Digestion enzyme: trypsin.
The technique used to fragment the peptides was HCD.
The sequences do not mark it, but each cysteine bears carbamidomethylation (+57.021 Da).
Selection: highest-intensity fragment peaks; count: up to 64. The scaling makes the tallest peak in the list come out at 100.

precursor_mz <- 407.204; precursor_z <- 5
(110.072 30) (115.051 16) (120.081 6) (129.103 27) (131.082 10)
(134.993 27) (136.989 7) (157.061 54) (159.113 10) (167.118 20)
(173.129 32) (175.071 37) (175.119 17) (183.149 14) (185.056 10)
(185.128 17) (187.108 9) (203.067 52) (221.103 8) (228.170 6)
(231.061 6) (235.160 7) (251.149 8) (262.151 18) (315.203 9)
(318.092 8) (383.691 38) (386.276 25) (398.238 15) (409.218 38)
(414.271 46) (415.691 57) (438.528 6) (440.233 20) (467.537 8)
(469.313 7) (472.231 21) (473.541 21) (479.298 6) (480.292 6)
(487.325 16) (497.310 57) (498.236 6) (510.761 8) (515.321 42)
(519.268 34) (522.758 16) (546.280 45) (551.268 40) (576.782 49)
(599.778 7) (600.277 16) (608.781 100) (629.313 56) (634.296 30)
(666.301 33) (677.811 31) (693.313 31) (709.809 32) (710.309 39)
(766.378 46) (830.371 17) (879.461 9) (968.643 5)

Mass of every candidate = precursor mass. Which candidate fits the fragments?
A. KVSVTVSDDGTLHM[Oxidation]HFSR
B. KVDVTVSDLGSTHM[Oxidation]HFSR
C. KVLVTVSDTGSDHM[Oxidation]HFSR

It's A: KVSVTVSDDGTLHM[Oxidation]HFSR.

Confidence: firm, 99%
Annotation: 608.78 y10^2 | 497.31 b5-H2O | 415.69 y6^2 | 629.31 y5-CH4SO | 203.07 SD internal | 576.78 y10-CH4SO^2 | 414.27 b4 | 766.38 y6-CH4SO | 546.28 y4 | 515.32 b5 | 551.27 y9^2 | 710.31 y12^2 M+1 | 409.22 y3 | 383.69 y6-CH4SO^2 | 175.07 SD-CO internal | 519.27 y9-CH4SO^2 | 666.30 y11^2 | 709.81 y12^2 | 693.31 y5 | 677.81 y12-CH4SO^2 | 634.30 y11-CH4SO^2 | 110.07 imm. H | 386.28 a4 | 473.54 y12^3 | 472.23 y7^2 | 440.23 y7-CH4SO^2 | 262.15 y2 | 175.12 y1 | 830.37 y6 | 522.76 y8^2 | 487.33 a5 | 159.11 VS-CO internal | 185.06 SD-H2O internal | 879.46 y7-CH4SO | 315.20 b3 | 187.11 VS internal | 251.15 LH internal | 318.09 SDD internal | 599.78 y10-H2O^2 | 231.06 DD internal | 120.08 imm. F | 228.17 b2